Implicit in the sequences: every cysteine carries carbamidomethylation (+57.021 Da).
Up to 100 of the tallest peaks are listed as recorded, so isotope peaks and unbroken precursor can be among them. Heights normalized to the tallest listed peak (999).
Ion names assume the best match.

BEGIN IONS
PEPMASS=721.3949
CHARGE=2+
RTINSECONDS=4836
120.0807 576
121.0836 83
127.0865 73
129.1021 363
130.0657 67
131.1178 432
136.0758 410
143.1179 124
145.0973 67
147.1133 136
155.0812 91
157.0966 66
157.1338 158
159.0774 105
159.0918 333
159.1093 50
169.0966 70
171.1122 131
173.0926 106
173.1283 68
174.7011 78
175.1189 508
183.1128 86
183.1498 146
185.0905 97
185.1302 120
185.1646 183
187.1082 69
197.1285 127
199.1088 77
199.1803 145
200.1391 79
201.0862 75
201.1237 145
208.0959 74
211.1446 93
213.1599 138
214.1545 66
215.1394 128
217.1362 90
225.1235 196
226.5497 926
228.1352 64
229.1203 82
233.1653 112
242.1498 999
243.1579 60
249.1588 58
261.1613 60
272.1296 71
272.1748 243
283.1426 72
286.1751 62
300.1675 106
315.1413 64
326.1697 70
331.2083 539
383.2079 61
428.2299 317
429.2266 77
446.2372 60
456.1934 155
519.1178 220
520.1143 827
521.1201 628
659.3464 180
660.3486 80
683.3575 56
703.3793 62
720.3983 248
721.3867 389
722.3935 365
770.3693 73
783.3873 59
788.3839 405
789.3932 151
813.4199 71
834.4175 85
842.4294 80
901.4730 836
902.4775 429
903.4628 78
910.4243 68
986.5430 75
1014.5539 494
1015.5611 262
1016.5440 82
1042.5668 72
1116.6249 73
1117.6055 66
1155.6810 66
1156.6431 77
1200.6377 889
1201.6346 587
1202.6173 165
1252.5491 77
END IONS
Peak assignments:
mz,ion
175.1189,y1 +R
331.2083,y3 +GV
446.2372,y4 +D
659.3464,y6 +NV
788.3839,y7 +E
901.4730,y8 +L
1014.5539,y9 +I
1200.6377,y10 +W
242.1498,b2 +LQ
428.2299,b3 +W
225.1235,b2-NH3
214.1545,a2
159.0918,imm. W
660.3486,y6 13C
789.3932,y7 13C
902.4775,y8 13C
1015.5611,y9 13C
1201.6346,y10 13C
First choice: LQWILENVDGVR
P(correct): 75%
Not ruled out: IQWILENVDGVR 25%
Observed mass: 1440.775 Da

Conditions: Conditions of this sample: material: tomb wall material. Proteins were subjected to digestion with trypsin. Spectrometer: Orbitrap Exploris 480.